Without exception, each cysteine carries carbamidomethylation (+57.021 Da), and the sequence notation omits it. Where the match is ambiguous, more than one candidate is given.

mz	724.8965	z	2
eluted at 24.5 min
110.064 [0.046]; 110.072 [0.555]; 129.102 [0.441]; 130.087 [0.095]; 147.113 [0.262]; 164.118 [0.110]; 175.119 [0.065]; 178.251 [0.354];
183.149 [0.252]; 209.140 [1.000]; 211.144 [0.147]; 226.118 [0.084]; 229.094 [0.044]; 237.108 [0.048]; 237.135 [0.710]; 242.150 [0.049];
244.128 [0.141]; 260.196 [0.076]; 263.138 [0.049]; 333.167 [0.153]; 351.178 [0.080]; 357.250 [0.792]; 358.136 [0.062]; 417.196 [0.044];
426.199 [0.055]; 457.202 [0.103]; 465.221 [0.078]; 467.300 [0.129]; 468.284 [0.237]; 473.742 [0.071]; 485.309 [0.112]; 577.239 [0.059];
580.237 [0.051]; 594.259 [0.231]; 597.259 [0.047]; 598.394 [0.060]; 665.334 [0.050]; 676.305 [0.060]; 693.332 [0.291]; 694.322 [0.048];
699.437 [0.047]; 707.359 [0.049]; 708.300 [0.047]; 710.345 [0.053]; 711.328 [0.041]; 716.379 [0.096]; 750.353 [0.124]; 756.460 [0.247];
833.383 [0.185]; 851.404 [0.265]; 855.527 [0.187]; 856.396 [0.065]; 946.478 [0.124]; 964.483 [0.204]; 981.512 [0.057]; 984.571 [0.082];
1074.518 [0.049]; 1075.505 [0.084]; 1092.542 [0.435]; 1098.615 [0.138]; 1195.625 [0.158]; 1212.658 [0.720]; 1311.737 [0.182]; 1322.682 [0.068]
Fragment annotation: {"Imm-H": 110.07, "y1-H2O": 129.10, "y1-NH3": 130.09, "y1": 147.11, "internal PI-CO": 183.15, "a2": 209.14, "internal PI": 211.14, "internal QP": 226.12, "internal NN": 229.09, "b2": 237.14, "internal IQ": 242.15, "y2": 260.20, "b3-H2O": 333.17, "b3": 351.18, "y3": 357.25, "internal NNE": 358.14, "b8-H2O++": 417.20, "b8++": 426.20, "internal VNNE": 457.20, "b4": 465.22, "y4-H2O": 467.30, "y4-NH3": 468.28, "b9-H2O++": 473.74, "y4": 485.31, "b5-NH3": 577.24, "b5": 594.26, "y5": 598.39, "a6": 665.33, "b6-NH3": 676.31, "b6": 693.33, "y6": 699.44, "prec-NH3++": 716.38, "b7": 750.35, "y7": 756.46, "b8-H2O": 833.38, "b8": 851.40, "y8": 855.53, "b9-H2O": 946.48, "b9": 964.48, "y9": 984.57, "b10-NH3": 1075.51, "b10": 1092.54, "y10": 1098.62, "y11-NH3": 1195.63, "y11": 1212.66, "y12": 1311.74}
Best match: HVNNEVGTIQPIK
Estimated probability: 99%
Other possibilities: none found
Chemical formula: C63H105N19O20
Theoretical neutral mass: 1447.7783 Da
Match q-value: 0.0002
Observed mass: 1447.778 Da
Specificity: one end was not made by the enzyme
Stretches of unproven order: none

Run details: The biological source of the sample is Moorella thermoacetica ATCC 39073. Sample details: strain: ATCC 39073. The protease used was trypsin. Instrument: Orbitrap Fusion Lumos (fragmentation by HCD).